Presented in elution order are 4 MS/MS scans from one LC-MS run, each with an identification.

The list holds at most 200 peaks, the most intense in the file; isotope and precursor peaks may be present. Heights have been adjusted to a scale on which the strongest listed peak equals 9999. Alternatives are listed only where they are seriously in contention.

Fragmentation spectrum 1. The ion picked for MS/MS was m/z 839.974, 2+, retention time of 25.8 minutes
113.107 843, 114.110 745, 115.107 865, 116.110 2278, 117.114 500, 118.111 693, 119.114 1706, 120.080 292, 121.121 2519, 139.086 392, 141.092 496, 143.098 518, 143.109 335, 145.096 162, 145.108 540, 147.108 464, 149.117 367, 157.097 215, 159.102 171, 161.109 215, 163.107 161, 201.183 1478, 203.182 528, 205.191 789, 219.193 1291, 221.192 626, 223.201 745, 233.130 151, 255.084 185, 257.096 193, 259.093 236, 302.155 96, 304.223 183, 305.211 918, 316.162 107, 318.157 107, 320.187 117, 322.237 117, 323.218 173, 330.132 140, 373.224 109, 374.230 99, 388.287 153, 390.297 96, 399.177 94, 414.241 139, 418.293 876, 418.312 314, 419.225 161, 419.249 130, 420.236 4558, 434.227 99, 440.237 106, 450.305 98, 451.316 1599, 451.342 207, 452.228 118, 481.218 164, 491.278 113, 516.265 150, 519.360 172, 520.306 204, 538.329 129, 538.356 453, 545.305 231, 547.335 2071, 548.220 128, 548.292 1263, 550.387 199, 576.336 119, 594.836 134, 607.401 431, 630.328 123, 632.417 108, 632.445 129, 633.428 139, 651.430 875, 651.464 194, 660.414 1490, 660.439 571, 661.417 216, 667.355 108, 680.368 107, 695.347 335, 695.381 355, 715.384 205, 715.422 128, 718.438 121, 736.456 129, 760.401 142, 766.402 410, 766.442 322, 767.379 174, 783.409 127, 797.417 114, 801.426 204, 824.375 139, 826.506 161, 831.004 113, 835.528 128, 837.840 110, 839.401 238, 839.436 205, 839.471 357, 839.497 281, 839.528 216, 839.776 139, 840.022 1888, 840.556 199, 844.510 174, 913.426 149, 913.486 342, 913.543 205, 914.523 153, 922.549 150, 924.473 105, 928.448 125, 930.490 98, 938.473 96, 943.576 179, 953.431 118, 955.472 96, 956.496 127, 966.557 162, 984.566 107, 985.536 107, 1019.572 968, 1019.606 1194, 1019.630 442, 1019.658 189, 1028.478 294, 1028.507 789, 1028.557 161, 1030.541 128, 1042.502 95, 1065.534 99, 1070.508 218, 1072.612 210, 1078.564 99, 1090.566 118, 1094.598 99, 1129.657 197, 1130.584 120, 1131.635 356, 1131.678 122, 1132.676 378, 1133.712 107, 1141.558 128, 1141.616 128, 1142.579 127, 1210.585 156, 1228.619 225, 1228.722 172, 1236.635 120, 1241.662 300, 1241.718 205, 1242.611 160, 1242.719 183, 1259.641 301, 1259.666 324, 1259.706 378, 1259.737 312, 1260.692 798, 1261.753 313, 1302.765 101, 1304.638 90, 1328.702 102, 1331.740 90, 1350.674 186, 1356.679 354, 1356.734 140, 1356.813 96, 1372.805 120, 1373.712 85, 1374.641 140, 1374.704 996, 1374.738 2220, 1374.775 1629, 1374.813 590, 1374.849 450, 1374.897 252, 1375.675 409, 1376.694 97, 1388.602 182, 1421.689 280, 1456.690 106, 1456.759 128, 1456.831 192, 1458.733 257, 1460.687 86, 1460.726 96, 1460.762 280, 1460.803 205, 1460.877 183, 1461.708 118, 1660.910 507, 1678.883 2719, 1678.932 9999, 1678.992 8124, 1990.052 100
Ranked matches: {"(itraq8)-N(deam)QFAFDLSK(itraq8)": "probable"}
Mods: an iTRAQ 8-plex tag on the N-terminus, deamidation on N1 and an iTRAQ 8-plex tag on K9; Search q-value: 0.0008
Annotated peaks:
113.107: reporter
114.110: reporter
115.107: reporter
116.110: reporter
117.114: reporter
118.111: reporter
119.114: reporter
121.121: reporter
305.211: cleaved tag
420.236: b_1
451.316: y_1
520.306: a_2
538.356: y_2
548.292: b_2
633.428: y_3-H2O
651.430: y_3
695.381: b_3
766.402: b_4
913.486: b_5
913.543: y_5
966.557: y_6-H2O
984.566: y_6
1028.507: b_6
1131.635: y_7
1210.585: b_8-H2O
1228.619: b_8
1241.662: y_8-H2O
1259.706: y_8
1678.932: prec

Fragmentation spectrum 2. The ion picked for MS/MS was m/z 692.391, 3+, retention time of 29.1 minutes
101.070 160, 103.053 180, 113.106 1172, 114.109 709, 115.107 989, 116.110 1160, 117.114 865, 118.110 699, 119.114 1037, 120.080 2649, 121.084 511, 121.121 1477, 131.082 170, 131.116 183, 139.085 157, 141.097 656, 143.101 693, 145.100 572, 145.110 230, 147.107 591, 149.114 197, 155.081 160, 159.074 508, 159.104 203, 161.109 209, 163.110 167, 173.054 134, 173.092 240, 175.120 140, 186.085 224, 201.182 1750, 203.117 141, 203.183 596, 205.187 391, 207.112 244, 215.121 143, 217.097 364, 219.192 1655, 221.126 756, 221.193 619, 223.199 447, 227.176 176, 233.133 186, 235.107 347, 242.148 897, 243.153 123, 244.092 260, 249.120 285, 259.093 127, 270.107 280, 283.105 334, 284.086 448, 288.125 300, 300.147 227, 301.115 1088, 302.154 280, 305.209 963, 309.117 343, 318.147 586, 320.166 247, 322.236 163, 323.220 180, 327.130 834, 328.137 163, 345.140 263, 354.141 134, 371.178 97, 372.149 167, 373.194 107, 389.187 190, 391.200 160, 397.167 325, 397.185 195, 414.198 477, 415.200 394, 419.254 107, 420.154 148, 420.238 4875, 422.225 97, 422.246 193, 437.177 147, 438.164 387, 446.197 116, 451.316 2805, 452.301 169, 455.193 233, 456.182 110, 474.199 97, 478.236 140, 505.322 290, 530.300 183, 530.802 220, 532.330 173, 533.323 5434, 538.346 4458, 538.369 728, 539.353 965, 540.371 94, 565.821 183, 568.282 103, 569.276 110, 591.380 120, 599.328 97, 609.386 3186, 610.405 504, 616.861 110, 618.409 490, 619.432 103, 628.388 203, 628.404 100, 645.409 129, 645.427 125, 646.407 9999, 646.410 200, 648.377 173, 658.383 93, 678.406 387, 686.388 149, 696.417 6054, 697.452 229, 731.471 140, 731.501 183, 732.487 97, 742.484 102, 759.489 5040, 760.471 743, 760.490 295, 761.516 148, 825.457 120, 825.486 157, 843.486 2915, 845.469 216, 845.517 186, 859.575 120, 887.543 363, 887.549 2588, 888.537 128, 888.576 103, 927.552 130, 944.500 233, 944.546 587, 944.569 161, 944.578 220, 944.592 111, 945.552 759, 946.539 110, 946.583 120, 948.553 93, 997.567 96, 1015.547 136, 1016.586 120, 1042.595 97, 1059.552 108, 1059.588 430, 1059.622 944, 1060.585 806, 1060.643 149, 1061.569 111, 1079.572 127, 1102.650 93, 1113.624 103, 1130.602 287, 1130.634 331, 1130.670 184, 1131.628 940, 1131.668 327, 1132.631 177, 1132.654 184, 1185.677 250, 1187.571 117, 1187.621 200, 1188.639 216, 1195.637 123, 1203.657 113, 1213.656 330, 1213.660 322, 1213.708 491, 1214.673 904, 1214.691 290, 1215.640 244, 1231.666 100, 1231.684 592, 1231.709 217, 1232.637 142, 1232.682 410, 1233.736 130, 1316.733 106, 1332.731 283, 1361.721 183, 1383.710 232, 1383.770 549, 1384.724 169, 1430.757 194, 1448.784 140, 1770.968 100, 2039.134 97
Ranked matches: {"(itraq8)-N(deam)LILQGDATFSASK(itraq8) selected as M+1": "probable"}
Mods: an iTRAQ 8-plex tag on the N-terminus, deamidation on N1 and an iTRAQ 8-plex tag on K14
Annotated peaks:
101.070: immonium Q
113.106: reporter
114.109: reporter
115.107: reporter
116.110: reporter
117.114: reporter
118.110: reporter
119.114: reporter
121.121: reporter
131.082: SA-CO internal
155.081: AT-H2O internal
159.074: SA internal
173.054: GD internal
173.092: AT internal
186.085: QG internal
207.112: FS-CO internal
217.097: FS-H2O internal
227.176: LI internal
235.107: FS internal
242.148: LQ internal
243.153: LQ internal isotope
244.092: GDA internal
301.115: QGD internal
345.140: GDAT internal
372.149: QGDA internal
414.198: LQGD internal
420.238: b_1
422.246: y_5 2+
451.316: y_1
505.322: a_2
533.323: b_2
538.346: y_2
539.353: y_2 isotope
591.380: y_3-H2O
609.386: y_3
618.409: a_3
628.388: b_3-H2O
646.407: b_3
678.406: y_4-H2O
686.388: prec-NH3 3+
696.417: y_4
759.489: b_4
760.490: b_4 isotope
825.486: y_5-H2O
843.486: y_5
887.549: b_5
927.552: b_6-NH3
944.546: y_6
944.578: b_6
997.567: y_7-H2O
1059.588: b_7
1060.585: b_7 isotope
1113.624: b_8-NH3
1130.602: y_8
1130.634: b_8
1131.628: b_8 isotope
1132.631: b_8 2nd isotope
1187.621: y_9
1213.660: b_9-H2O
1214.673: b_9-NH3
1231.684: b_9
1232.682: b_9 isotope
1361.721: b_10-NH3

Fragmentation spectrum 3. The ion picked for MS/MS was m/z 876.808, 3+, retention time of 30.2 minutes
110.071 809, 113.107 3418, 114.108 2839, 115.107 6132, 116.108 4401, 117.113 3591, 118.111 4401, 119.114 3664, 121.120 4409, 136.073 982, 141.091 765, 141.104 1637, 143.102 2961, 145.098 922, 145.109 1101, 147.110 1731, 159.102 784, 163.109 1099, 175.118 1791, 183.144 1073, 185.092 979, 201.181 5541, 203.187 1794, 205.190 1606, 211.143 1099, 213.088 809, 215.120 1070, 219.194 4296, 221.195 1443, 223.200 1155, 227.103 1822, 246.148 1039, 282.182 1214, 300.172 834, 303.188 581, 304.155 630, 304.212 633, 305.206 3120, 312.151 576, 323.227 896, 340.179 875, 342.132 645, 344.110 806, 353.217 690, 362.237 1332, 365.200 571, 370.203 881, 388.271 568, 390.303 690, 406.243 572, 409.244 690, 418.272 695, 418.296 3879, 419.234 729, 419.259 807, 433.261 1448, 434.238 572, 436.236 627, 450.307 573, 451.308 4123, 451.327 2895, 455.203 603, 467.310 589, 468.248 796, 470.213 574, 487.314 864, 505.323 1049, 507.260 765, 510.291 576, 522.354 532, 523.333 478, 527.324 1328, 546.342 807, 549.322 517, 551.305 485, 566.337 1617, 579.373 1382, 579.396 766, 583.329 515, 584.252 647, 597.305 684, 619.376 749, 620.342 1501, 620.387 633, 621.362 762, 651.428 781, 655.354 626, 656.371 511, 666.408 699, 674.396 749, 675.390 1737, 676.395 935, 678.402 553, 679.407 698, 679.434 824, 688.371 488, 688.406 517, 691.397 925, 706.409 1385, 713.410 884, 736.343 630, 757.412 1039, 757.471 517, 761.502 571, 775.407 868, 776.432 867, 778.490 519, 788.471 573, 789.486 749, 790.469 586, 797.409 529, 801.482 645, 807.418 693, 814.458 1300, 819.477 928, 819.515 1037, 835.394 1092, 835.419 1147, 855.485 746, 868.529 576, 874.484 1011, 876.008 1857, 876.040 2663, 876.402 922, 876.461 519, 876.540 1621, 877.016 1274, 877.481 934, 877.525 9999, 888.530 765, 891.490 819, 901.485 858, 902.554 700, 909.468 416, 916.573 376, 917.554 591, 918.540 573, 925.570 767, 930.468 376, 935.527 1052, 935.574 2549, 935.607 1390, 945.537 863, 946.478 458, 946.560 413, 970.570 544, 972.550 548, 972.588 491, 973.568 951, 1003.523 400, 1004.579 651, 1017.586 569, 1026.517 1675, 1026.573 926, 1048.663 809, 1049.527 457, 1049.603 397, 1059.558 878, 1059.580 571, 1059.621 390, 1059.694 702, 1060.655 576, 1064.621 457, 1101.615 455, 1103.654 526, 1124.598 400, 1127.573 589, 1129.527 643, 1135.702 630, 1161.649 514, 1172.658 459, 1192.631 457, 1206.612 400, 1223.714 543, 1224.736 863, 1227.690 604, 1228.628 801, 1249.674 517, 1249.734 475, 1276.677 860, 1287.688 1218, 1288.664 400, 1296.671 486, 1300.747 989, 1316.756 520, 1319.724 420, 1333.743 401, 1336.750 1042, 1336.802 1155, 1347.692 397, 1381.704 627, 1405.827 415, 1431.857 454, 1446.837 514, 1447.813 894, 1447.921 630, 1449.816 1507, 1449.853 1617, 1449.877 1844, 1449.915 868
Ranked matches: {"(itraq8)-GGPGTTVANLDLTTPDTFDK(itraq8)": "probable"}
Mods: an iTRAQ 8-plex tag on the N-terminus and an iTRAQ 8-plex tag on K20; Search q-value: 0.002
Annotated peaks:
113.107: reporter
114.108: reporter
115.107: reporter
116.108: reporter
117.113: reporter
118.111: reporter
119.114: reporter
121.120: reporter
362.237: b_1
419.259: b_2
451.327: y_1
549.322: y_2-NH3
566.337: y_2
656.371: b_5-H2O
713.410: y_3
757.412: b_6-H2O
775.407: b_6
814.458: y_4
874.484: b_7
945.537: b_8
1059.558: b_9
1127.573: y_7
1172.658: b_10
1228.628: y_8
1287.688: b_11

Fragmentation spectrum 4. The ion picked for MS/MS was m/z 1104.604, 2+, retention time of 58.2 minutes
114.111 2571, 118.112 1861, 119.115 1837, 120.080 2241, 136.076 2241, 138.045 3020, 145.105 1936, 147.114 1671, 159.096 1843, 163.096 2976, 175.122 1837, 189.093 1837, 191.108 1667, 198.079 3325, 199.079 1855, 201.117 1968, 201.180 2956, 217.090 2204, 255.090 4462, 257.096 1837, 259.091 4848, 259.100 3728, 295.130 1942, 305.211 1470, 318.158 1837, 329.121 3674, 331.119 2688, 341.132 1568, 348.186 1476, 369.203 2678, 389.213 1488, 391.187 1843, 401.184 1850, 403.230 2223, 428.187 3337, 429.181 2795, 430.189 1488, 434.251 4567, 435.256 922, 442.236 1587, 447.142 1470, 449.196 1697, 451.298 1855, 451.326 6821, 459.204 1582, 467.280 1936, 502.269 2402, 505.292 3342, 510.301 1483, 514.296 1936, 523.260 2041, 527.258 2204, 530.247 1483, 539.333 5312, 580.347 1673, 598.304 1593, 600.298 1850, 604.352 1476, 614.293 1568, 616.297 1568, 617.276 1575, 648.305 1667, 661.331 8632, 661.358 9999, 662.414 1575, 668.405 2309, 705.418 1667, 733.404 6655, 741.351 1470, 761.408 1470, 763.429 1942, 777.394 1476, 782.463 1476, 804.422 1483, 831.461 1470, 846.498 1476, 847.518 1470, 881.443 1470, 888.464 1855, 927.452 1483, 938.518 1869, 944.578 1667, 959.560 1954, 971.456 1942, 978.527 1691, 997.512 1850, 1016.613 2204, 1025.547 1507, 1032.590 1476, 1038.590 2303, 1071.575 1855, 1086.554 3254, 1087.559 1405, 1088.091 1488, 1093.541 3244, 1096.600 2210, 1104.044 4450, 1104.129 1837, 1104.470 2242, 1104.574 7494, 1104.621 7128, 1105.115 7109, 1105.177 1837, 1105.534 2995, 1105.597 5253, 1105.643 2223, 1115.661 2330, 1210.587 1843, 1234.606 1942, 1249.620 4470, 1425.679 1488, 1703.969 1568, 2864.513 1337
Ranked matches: {"(itraq8)-EAVELLGVLGFDPNFGAR": "confident"}
Mods: an iTRAQ 8-plex tag on the N-terminus; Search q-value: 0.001
Annotated peaks:
114.111: reporter
118.112: reporter
119.115: reporter
175.122: y_1
305.211: cleaved tag
434.251: b_1
435.256: b_1 isotope
505.292: b_2
604.352: b_3
661.331: y_6
733.404: b_4
846.498: b_5
959.560: b_6
1016.613: b_7
1093.541: y_10
1115.661: b_8
1249.620: y_12

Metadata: The origin of the sample is Arachis hypogaea. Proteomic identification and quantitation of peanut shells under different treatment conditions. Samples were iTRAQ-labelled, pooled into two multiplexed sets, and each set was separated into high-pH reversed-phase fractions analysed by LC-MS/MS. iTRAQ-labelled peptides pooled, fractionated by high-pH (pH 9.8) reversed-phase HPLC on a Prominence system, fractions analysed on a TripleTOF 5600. Recorded for this sample: run type: fraction series; material: shell; extract: high-pH reversed-phase peptide fraction; itraq channels: mixed treatment conditions. enzyme=trypsin. What were the spectra measured on? TripleTOF 5600.